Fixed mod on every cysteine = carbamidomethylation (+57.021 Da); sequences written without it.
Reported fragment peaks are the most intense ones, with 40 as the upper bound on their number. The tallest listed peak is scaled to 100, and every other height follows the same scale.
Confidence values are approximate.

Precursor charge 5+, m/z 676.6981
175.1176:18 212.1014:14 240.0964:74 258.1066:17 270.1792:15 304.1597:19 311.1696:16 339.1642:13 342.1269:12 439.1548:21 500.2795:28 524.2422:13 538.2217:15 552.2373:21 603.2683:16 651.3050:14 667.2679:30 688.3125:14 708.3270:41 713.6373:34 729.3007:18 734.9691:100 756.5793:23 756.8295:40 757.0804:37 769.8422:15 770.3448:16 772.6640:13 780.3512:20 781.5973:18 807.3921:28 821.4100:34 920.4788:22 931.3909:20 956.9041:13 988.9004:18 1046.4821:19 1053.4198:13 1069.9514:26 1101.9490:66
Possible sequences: {"EQVGDEHIGVIPEDCYYKDQSHLSM(ox)EER": "90%"}
Theoretical neutral mass: 3378.4769 Da | Precursor error: -6.7 ppm | Intensity explained: 60% | Bonds covered: 12 of 27 | Order not fixed by the main ion series: E1-Q2, V3-V10, C15-Y16, K18-H22, S24-E26
Peak identities:
175.1176 18 y1
212.1014 14 n/a
240.0964 74 b2-H2O
258.1066 17 b2
270.1792 15 int. IGV
304.1597 19 y2
311.1696 16 n/a
339.1642 13 b3-H2O
342.1269 12 int. PED
439.1548 21 int. GDEH
500.2795 28 n/a
524.2422 13 b10-NH3 2+
538.2217 15 n/a
552.2373 21 n/a
603.2683 16 y5-CH4SO
651.3050 14 n/a
667.2679 30 y5
688.3125 14 y11 2+
708.3270 41 n/a
713.6373 34 n/a
729.3007 18 n/a
734.9691 100 y17 3+
756.5793 23 n/a
756.8295 40 n/a
757.0804 37 n/a
769.8422 15 y12 2+
770.3448 16 y12 2+ isotope
772.6640 13 y18 3+
780.3512 20 y6
781.5973 18 n/a
807.3921 28 n/a
821.4100 34 n/a
920.4788 22 n/a
931.3909 20 y14 2+
956.9041 13 y15-CH4SO 2+
988.9004 18 y15 2+
1046.4821 19 b10-H2O
1053.4198 13 y16 2+
1069.9514 26 y17-CH4SO 2+
1101.9490 66 y17 2+

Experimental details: Enzyme used for proteolysis: trypsin. Precursors were fragmented using HCD; instrument: Orbitrap Fusion Lumos.